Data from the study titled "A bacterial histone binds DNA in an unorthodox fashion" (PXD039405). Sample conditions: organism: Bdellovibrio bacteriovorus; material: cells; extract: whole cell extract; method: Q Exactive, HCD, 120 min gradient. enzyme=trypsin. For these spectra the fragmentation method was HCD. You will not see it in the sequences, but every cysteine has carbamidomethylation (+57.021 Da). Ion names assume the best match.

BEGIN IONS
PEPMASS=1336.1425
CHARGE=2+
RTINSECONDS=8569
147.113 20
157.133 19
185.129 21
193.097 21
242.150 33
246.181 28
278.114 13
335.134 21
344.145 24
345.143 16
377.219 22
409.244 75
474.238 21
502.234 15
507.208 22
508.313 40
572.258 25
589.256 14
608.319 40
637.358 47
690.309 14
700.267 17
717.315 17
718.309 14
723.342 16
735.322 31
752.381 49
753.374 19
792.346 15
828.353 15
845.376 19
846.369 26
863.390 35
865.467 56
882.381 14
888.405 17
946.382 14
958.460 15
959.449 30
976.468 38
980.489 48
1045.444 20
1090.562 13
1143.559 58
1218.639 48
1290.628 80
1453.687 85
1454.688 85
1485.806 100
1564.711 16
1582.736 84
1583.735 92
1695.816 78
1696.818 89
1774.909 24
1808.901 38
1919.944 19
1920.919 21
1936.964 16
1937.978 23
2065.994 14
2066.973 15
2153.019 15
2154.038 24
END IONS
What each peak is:
| m/z | ion |
|---|---|
| 147.113 | y1 |
| 246.181 | y2 |
| 409.244 | y3 |
| 508.313 | y4 |
| 637.358 | y5 |
| 752.381 | y6 |
| 865.467 | y7 |
| 980.489 | y8 |
| 1143.559 | y9 |
| 1290.628 | y10 |
| 1453.687 | y11 |
| 1582.736 | y12 |
| 1695.816 | y13 |
| 1808.901 | y14 |
| 1936.964 | y15 |
| 2065.994 | y16 |
| 2153.019 | y17 |
| 185.129 | b2 |
| 242.150 | b3 |
| 735.322 | b7 |
| 863.390 | b8 |
| 976.468 | b9 |
| 1564.711 | y12-H2O |
| 502.234 | b5-NH3 |
| 589.256 | b6-NH3 |
| 717.315 | b7-H2O |
| 718.309 | b7-NH3 |
| 845.376 | b8-H2O |
| 846.369 | b8-NH3 |
| 958.460 | b9-H2O |
| 959.449 | b9-NH3 |
| 157.133 | a2 |
| 278.114 | YN internal |
| 335.134 | GYN internal |
| 344.145 | DLD internal |
| 345.143 | SEQ internal |
| 507.208 | YDLD internal |
| 1454.688 | y11 M+1 |
| 1583.735 | y12 M+1 |
| 1696.818 | y13 M+1 |
| 1937.978 | y15 M+1 |
| 2154.038 | y17 M+1 |
Top hit: ALGYNSEQLLEYFYDLDEVYVK
Chance of being right: 0.99
PTMs: none
Molecular formula: C125H179N25O40
Monoisotopic mass: 2670.2741 Da
Backbone bonds with an ion: 19 of 21
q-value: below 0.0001
Protein's organism: Bdellovibrio bacteriovorus
Stretches of unproven order: A1-L2, Y4-N5